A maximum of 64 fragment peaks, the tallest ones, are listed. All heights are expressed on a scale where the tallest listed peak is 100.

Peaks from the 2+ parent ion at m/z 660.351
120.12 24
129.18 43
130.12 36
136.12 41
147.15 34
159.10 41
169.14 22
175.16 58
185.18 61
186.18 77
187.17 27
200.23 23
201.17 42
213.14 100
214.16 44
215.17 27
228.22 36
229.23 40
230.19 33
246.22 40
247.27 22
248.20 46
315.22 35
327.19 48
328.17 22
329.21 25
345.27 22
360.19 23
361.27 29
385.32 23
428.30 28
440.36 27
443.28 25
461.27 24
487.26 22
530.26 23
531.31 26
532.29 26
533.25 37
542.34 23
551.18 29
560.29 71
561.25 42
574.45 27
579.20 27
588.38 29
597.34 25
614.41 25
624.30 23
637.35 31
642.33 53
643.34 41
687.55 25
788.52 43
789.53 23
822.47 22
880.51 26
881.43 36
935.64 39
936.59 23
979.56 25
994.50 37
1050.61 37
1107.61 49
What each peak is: 147.15 = y1, 248.20 = y2, 361.27 = y3, 588.38 = y5, 687.55 = y6, 788.52 = y7, 935.64 = y8, 1050.61 = y9, 574.45 = y10++, 385.32 = b4, 532.29 = b5, 129.18 = y1-H2O, 120.12 = imm F, 789.53 = y7 M+1, 936.59 = y8 M+1
Assignment: GDPDFTVNIITK - 99%
Explained intensity: 21%; Source protein: RNA uridylyltransferase (Tb11.02.5820, Q384M3); Residues: 437-448; Protein's organism: Trypanosoma brucei; Order not fixed by the main ion series: G1-D2, N8-I9

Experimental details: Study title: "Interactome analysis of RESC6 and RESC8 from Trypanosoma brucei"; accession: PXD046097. Biological source: Trypanosoma brucei. Recorded for this sample: strain: procyclic form 29-13; material: mitochondrial extract; extract: streptavidin pulldown of biotinylated proteins; genotype: RESC8-TurboID, RESC14 RNAi. Proteins were subjected to digestion with trypsin. Spectra were acquired by HCD fragmentation; the instrument was Orbitrap Fusion Lumos. Fragment tolerance: 0.5 m/z.